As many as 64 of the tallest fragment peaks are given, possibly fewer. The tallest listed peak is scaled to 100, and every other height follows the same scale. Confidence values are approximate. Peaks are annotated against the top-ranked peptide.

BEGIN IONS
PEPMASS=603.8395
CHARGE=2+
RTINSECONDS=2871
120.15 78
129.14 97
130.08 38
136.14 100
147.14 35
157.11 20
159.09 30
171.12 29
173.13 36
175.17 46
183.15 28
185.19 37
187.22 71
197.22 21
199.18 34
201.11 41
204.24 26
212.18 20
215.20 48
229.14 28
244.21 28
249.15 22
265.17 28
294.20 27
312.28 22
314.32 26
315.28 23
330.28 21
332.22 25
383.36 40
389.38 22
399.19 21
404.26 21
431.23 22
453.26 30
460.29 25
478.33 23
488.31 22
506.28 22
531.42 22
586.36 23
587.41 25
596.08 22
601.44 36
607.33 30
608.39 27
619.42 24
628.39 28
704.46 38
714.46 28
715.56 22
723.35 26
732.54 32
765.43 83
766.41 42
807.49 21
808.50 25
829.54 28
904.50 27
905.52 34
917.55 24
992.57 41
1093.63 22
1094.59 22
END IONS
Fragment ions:
147.14,y(1)+ +K
204.24,y(2)+ +G
332.22,y(3)+ +Q
431.23,y(4)+ +V
601.44,y(6)+ +GL
714.46,y(7)+ +L
829.54,y(8)+ +D
992.57,y(9)+ +Y
1093.63,y(10)+ +T
215.20,b(2)+ +IT
129.14,y(1)-H2O+
197.22,b(2)-H2O+
187.22,a(2)+
136.14,Imm-Y
Top hit: ITYDLGLVQGK - very strong
Modified residues: none
Calculated monoisotopic mass: 1205.6656 Da
Cleavages seen: 9 of 10
Order taken from the database: G6-L7

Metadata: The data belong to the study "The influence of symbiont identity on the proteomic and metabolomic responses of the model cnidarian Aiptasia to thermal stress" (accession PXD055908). The sample analysed here came from Exaiptasia diaphana. Conditions of this sample: material: host tissue fraction (symbionts removed). Peptides were produced with trypsin as the protease. Peptides were fragmented with HCD and the spectra were recorded on Orbitrap Fusion Lumos. Fragment tolerance: 0.5 m/z.